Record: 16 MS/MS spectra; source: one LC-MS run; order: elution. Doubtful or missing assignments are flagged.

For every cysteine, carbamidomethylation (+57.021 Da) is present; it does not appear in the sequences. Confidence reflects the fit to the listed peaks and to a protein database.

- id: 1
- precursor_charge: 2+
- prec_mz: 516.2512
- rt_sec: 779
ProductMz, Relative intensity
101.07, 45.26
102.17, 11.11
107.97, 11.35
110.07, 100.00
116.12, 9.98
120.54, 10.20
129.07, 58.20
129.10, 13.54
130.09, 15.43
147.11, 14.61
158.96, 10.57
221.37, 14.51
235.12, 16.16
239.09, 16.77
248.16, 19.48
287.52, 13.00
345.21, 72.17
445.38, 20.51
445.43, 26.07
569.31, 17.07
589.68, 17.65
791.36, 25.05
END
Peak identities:
- 101.07: a2
- 110.07: immonium H
- 129.07: b2
- 129.10: y1-H2O
- 130.09: y1-NH3
- 147.11: y1
- 235.12: internal HP
- 248.16: y2
- 345.21: y3
Top hit: GASNGYHPTK
Conf.: 75%
Close rivals: something unlisted (confidence 25%)

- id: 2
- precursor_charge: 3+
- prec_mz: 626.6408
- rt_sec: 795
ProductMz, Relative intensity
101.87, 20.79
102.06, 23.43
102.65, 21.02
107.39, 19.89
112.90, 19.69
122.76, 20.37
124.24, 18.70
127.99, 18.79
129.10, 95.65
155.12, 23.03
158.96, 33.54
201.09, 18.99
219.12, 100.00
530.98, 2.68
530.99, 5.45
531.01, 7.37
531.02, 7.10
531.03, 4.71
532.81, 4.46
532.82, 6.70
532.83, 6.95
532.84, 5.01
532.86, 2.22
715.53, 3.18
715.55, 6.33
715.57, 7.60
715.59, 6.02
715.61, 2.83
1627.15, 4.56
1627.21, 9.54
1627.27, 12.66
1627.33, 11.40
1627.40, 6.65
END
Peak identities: none
Top hit: no peptide assigned

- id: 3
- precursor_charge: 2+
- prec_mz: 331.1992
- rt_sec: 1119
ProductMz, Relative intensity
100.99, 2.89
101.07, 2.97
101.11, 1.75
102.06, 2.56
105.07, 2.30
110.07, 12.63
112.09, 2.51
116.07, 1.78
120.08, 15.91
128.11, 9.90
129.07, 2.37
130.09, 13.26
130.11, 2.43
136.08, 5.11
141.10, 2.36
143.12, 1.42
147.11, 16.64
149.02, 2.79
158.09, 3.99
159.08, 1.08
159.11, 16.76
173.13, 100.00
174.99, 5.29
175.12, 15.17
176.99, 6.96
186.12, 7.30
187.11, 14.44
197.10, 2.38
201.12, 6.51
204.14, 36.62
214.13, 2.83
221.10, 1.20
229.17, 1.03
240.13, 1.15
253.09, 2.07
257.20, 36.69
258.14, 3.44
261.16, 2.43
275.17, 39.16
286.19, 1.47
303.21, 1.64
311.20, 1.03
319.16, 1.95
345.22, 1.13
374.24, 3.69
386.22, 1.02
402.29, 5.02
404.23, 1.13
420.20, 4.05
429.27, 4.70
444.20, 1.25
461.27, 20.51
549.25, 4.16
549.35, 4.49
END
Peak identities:
- 101.07: internal AG-CO
- 101.11: immonium K
- 129.07: internal AG
- 130.09: y1-NH3
- 147.11: y1
- 173.13: a2
- 186.12: y2-H2O
- 187.11: y2-NH3
- 201.12: b2
- 204.14: y2
- 258.14: y3-NH3
- 275.17: y3
- 374.24: y4
- 461.27: y5
Top hit: SISVAGK
Conf.: 80%
Close rivals: something unlisted (confidence 20%)

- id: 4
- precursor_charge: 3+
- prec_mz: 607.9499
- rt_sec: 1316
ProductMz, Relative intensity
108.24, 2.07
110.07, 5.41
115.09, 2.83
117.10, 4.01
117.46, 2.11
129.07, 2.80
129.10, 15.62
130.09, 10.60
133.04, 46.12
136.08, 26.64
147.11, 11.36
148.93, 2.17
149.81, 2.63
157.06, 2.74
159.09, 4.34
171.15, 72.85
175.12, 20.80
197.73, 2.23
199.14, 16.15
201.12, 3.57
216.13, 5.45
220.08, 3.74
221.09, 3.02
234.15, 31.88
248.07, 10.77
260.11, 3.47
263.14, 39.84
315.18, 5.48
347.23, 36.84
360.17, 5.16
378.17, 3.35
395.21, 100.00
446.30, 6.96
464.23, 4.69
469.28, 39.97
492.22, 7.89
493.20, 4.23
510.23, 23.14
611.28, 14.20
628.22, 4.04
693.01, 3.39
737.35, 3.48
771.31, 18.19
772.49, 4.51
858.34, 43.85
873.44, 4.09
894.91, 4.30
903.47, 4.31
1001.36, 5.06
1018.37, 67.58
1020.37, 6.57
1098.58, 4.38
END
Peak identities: none
Top hit: unidentified

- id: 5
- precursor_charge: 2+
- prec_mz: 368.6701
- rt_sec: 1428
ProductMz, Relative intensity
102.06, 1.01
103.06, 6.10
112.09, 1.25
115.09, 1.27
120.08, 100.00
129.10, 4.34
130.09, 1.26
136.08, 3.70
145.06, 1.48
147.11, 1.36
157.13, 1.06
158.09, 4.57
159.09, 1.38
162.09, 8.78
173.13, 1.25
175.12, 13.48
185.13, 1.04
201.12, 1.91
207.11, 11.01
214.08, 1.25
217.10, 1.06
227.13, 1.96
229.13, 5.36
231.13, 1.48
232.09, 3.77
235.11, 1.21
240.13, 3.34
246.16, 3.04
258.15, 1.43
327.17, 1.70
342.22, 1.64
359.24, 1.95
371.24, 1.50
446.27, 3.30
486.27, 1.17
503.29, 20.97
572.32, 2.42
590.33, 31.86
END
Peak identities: none
Top hit: no reliable match

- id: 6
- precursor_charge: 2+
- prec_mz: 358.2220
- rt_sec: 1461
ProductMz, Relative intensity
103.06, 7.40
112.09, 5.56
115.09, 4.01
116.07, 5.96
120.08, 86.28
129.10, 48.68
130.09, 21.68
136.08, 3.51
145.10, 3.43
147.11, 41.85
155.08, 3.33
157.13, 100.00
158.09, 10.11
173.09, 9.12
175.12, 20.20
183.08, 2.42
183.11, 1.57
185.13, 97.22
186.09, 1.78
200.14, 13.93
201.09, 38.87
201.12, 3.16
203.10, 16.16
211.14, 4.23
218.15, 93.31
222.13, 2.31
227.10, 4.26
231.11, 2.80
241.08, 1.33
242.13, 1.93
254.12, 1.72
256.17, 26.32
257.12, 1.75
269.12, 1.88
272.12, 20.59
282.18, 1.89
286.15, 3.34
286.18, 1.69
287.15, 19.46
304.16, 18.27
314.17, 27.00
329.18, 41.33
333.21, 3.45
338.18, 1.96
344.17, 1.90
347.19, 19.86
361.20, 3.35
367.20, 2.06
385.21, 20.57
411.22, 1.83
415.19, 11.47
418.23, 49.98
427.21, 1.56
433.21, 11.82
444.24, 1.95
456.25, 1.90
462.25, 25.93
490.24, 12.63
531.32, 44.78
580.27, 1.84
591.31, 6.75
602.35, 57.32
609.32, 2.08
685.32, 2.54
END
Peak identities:
- 129.10: y1-H2O
- 130.09: y1-NH3
- 147.11: y1
- 157.13: a2
- 173.09: internal AE-CO
- 183.08: internal AE-H2O
- 185.13: b2
- 200.14: y2-H2O
- 201.09: internal AE
- 201.12: y2-NH3
- 218.15: y2
- 254.12: internal AEA-H2O
- 256.17: internal ALA
- 272.12: internal AEA
- 314.17: internal LAE
- 329.18: y3-H2O
- 347.19: y3
- 385.21: internal ALAE
- 418.23: y4
- 531.32: y5
- 602.35: y6
Top hit: IALAEAK
Conf.: 98%
Further peaks fit a co-eluting peptide: FRGEFEER (3+, m/z 357.17): y1 175.12, y2 304.16, b3 361.20, y3 433.21, b4 490.24, y4 580.27

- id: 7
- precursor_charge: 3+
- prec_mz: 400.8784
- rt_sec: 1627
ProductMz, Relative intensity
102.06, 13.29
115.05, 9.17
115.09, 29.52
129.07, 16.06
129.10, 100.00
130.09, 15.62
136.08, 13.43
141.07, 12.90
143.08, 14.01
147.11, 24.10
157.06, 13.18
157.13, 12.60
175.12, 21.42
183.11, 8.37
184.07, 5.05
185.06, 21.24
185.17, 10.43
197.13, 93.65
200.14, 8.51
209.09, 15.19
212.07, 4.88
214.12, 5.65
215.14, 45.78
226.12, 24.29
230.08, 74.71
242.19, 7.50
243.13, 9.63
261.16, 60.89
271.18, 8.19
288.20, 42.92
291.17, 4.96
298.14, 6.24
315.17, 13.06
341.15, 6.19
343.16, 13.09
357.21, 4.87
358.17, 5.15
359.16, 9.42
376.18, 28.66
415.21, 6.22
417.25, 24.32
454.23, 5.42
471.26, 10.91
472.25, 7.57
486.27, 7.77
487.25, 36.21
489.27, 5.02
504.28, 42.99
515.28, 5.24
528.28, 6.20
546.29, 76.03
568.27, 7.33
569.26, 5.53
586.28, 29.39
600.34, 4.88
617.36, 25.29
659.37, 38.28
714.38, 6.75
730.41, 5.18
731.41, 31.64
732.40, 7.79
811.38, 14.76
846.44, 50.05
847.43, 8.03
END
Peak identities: none
Top hit: unknown

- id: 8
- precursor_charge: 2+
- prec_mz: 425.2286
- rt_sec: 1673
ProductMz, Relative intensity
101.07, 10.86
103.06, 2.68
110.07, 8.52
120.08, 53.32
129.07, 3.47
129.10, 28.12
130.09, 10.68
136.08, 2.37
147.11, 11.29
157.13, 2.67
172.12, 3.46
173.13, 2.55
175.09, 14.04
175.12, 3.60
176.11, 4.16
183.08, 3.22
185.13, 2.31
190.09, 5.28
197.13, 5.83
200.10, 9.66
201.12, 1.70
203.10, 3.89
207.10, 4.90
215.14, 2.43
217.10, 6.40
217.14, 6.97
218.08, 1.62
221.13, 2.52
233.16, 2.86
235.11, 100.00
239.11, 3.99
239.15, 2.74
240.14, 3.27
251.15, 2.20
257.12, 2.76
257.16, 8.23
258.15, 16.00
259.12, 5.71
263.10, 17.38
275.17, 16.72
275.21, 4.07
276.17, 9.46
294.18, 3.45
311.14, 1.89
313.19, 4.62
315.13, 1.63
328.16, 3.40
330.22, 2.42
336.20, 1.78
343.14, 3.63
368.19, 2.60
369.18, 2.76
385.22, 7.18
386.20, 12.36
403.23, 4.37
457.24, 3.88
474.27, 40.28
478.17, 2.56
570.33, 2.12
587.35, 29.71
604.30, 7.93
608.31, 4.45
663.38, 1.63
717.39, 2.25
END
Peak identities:
- 120.08: immonium F
- 129.10: y1-H2O
- 130.09: y1-NH3
- 147.11: y1
- 157.13: internal IA-CO
- 185.13: internal IA
- 200.10: internal AQ
- 235.11: a2
- 257.12: internal QQ
- 257.16: y2-H2O
- 258.15: y2-NH3
- 263.10: b2
- 275.17: y2
- 294.18: y5 2+
- 313.19: internal IAQ
- 328.16: internal AQQ
- 385.22: y3-H2O
- 386.20: y3-NH3
- 403.23: y3
- 457.24: y4-NH3
- 474.27: y4
- 570.33: y5-NH3
- 587.35: y5
- 717.39: y6-NH3
Top hit: DFIAQQK
Conf.: 90%

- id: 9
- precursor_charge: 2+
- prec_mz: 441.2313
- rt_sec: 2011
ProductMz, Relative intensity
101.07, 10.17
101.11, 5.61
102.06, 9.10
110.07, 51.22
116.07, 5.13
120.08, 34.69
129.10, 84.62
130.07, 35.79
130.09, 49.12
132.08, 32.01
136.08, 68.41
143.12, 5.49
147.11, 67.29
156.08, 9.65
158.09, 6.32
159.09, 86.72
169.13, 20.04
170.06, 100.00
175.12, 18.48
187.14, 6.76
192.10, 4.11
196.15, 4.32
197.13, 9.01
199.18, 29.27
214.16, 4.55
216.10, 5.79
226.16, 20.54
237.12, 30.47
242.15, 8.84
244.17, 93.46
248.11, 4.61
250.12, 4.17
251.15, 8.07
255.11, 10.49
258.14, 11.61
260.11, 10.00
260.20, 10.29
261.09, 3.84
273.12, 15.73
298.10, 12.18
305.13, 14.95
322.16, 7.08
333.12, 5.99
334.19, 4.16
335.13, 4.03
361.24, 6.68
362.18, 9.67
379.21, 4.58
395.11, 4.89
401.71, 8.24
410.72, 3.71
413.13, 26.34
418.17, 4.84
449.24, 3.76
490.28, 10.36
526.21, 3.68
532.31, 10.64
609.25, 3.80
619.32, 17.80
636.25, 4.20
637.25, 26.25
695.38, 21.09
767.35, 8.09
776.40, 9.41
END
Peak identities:
- 101.11: immonium K
- 129.10: y1-H2O
- 130.09: y1-NH3
- 136.08: immonium Y
- 147.11: y1
- 159.09: immonium W
- 255.11: internal GNT-H2O
- 258.14: y5-NH3 2+
- 260.20: y2
- 273.12: internal GNT
- 322.16: a2
- 335.13: internal YGN
- 361.24: y3
- 532.31: y5
- 695.38: y6
Top hit: WYGNTLK
Conf.: 85%
Close rivals: something unlisted (confidence 15%)

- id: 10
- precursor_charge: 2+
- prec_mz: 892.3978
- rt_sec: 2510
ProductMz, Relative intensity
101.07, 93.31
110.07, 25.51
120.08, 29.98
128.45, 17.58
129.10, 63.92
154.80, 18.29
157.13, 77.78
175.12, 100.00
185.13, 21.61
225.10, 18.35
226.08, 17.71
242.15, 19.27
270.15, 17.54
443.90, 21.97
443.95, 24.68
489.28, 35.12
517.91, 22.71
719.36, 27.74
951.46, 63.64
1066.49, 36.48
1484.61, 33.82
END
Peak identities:
- 101.07: immonium Q
- 157.13: a2
- 175.12: y1
- 185.13: b2
- 242.15: internal LQ
- 489.28: y4
- 719.36: y6
- 951.46: y8
- 1066.49: y9
Top hit: ALQNCMDTMTENTVR
Conf.: 90%

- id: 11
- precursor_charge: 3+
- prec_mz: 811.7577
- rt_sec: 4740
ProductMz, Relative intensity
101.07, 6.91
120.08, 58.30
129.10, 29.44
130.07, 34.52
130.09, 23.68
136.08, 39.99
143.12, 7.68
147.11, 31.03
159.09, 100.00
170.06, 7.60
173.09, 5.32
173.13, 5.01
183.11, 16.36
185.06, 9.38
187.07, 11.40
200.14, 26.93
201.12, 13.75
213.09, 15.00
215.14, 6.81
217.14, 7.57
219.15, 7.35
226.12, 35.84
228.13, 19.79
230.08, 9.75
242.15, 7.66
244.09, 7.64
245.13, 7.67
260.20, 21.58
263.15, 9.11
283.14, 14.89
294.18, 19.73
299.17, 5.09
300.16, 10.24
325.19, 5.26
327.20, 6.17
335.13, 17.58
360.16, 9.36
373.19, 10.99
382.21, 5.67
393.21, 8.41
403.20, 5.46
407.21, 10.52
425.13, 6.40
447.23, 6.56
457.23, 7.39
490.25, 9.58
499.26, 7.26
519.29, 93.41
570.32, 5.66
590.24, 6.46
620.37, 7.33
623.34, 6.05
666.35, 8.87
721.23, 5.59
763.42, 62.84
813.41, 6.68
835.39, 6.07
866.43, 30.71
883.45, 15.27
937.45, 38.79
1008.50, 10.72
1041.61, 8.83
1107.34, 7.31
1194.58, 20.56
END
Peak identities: none
Top hit: no reliable match

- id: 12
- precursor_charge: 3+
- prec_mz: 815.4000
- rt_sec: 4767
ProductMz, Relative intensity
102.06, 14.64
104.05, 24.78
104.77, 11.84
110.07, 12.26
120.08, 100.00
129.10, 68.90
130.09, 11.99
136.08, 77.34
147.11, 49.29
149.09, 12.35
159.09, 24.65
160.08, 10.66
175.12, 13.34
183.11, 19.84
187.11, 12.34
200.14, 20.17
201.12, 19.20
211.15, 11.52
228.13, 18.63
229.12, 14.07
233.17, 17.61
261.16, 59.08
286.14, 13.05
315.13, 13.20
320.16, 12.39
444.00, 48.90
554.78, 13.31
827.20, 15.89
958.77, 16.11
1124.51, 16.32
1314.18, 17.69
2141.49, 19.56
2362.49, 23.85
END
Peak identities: none
Top hit: no confident match

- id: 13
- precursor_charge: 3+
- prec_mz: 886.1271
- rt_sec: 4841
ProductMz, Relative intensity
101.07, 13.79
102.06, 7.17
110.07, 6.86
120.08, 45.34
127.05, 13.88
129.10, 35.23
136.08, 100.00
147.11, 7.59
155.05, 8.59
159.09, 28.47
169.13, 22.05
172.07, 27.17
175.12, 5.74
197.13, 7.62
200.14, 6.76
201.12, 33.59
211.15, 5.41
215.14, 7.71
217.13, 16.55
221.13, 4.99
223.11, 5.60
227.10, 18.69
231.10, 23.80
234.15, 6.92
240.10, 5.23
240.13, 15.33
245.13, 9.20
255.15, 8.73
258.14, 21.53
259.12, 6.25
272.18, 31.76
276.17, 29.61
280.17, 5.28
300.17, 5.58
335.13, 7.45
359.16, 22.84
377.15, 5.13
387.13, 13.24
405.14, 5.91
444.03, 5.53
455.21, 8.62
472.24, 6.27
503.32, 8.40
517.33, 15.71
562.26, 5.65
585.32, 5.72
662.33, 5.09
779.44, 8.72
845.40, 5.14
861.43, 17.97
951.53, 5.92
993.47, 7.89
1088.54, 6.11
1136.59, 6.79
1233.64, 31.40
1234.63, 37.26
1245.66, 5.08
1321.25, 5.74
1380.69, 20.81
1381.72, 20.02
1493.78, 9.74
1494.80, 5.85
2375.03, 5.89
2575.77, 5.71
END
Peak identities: none
Top hit: no peptide assigned

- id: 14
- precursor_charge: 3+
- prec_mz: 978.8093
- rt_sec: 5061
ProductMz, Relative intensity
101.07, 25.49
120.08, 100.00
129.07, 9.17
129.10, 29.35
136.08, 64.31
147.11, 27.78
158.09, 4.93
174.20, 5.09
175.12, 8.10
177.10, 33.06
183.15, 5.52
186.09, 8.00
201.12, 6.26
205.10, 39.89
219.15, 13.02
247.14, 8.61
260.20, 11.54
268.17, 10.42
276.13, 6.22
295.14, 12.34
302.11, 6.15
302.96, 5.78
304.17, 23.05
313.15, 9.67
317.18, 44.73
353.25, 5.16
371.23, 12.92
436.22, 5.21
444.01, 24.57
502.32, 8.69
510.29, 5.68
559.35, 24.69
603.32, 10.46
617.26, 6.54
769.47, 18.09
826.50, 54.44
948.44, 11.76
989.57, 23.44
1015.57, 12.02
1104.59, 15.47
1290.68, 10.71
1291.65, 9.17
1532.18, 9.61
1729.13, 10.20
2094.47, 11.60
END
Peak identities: none
Top hit: no confident match

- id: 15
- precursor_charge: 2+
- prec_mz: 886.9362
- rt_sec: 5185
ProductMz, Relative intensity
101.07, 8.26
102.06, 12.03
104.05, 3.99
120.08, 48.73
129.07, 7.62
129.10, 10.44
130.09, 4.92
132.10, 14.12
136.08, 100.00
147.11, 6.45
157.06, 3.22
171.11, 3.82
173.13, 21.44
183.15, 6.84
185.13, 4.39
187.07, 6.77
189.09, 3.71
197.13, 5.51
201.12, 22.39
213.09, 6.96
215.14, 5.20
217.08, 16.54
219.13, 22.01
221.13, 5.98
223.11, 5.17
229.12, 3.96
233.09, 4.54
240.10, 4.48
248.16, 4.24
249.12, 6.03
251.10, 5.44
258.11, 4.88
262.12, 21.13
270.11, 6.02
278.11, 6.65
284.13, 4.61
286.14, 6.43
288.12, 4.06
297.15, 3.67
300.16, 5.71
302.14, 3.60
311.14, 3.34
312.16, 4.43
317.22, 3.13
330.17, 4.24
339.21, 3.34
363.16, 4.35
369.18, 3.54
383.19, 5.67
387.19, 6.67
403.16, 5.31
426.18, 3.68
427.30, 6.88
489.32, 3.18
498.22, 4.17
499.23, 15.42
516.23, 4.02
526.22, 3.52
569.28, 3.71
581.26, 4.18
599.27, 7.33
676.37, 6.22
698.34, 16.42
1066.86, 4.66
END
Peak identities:
- 102.06: immonium E
- 120.08: immonium F
- 132.10: y1
- 136.08: immonium Y
- 171.11: internal LG
- 185.13: internal IA
- 187.07: internal GE
- 189.09: a2
- 201.12: y2-H2O
- 217.08: b2
- 219.13: y2
- 221.13: internal TF-CO
- 223.11: internal YS-CO
- 229.12: internal DL
- 233.09: internal YS-H2O
- 249.12: internal TF
- 251.10: internal YS
- 262.12: internal FN
- 270.11: internal GET-H2O
- 278.11: internal NY
- 284.13: internal AET-H2O
- 286.14: internal DLG
- 288.12: internal GET
- 300.16: internal LGE
- 302.14: internal AET
- 312.16: b3-H2O
- 330.17: b3
- 369.18: b4-H2O
- 387.19: b4
- 498.22: b5-H2O
- 516.23: b5
- 599.27: b6-H2O
- 698.34: b7-H2O
Top hit: TDLGETVIAETFNYSL
Conf.: 90%

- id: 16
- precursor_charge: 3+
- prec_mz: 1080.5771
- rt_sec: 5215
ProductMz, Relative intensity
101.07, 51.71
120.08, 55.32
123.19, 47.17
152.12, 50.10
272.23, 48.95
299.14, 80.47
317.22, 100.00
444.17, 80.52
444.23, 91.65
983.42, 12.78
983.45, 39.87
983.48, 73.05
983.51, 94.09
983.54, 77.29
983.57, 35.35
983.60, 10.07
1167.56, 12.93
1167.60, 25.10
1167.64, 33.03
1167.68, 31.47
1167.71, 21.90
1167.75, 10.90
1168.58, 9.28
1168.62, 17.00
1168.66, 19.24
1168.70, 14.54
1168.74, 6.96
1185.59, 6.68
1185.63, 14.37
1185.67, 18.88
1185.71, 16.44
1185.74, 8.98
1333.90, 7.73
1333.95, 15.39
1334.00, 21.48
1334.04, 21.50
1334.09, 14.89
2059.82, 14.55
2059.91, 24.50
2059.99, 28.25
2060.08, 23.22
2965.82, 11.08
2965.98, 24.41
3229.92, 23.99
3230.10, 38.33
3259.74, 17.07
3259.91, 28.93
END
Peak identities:
- 101.07: immonium Q
- 317.22: y3
- 983.51: b8
- 1167.60: b21-H2O 2+
- 1167.64: b10
Top hit: ILRENIEDIASQTELINEAAQESLEIAVK
Conf.: 50%
Close rivals: something unlisted (confidence 50%)

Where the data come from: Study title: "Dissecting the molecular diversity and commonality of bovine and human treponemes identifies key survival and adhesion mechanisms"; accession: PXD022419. Proteins were subjected to digestion with trypsin. Mass spectrometer: Q Exactive.